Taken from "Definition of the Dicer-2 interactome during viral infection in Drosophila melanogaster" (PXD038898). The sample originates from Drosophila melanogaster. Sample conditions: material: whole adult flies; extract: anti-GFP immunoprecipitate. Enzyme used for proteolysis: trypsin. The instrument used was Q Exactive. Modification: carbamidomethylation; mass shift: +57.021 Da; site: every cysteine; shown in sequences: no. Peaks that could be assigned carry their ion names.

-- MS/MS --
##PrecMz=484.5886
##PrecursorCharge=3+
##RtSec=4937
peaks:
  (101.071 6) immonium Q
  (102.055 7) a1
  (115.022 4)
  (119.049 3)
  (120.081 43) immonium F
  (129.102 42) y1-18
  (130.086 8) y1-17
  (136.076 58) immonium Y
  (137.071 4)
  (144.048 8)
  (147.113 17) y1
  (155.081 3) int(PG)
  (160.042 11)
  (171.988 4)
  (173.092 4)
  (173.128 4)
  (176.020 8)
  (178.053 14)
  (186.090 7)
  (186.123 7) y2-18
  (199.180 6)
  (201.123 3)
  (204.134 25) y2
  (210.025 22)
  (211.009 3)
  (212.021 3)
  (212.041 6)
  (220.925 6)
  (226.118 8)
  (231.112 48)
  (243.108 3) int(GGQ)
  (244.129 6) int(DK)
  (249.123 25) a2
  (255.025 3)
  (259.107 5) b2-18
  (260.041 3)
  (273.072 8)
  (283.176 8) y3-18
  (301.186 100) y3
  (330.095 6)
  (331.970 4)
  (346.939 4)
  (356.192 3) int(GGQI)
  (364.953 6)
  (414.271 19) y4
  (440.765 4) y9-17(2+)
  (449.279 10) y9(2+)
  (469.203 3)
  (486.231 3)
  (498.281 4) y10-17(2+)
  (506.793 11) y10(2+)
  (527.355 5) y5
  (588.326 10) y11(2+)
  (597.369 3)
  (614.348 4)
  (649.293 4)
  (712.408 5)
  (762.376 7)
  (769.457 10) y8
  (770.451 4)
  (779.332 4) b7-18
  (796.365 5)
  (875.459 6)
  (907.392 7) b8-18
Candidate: EFYDKGGQILPGK 99%
Elemental formula: C67H102N16O20 | Mass error: -1.1 ppm | Matched intensity: 64% | Backbone bonds with an ion: 9 of 12 | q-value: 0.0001 | Protein match: RNA polymerase II transcriptional coactivator (Ssb-c31a, Q9VLR5) | Organism: Drosophila melanogaster | Precursor neutral mass: 1450.744 Da | Residues whose order the peaks leave open: E1-F2, G6-Q8